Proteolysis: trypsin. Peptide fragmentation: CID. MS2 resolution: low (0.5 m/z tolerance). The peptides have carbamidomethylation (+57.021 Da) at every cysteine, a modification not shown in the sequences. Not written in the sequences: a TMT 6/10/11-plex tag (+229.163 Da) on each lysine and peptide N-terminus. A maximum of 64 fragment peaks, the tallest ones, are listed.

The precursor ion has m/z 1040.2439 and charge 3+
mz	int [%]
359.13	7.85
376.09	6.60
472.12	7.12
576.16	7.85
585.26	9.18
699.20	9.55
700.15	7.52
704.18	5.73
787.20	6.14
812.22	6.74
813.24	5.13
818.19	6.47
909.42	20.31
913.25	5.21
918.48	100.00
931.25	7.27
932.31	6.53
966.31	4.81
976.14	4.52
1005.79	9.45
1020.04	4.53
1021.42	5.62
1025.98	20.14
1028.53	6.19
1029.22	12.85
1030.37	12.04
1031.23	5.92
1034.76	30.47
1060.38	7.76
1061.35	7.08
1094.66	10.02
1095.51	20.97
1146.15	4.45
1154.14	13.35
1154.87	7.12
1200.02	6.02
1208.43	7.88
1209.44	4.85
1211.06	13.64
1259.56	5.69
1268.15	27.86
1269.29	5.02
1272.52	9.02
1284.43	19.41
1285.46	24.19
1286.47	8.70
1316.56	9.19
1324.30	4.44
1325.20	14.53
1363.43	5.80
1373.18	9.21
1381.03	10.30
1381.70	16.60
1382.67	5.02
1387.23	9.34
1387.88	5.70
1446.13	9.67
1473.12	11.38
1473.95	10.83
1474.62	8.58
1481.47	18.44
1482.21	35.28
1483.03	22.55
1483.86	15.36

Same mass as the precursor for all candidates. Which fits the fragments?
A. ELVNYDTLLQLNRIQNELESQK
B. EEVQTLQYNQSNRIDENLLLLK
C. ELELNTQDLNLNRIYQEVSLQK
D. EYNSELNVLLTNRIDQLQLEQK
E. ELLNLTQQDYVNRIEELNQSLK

Answer E: ELLNLTQQDYVNRIEELNQSLK.

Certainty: confident
What each peak is: y1 (376.09), y11++ (787.20), y13++ (918.48), y17++ (1154.14), y18++ (1211.06), y19++ (1268.15), y20++ (1324.30), y21++ (1381.03), b1 (359.13), b3 (585.26), b4 (699.20), b18++ (1208.43), b19++ (1272.52), b16++ or y16-H2O++ (1094.66)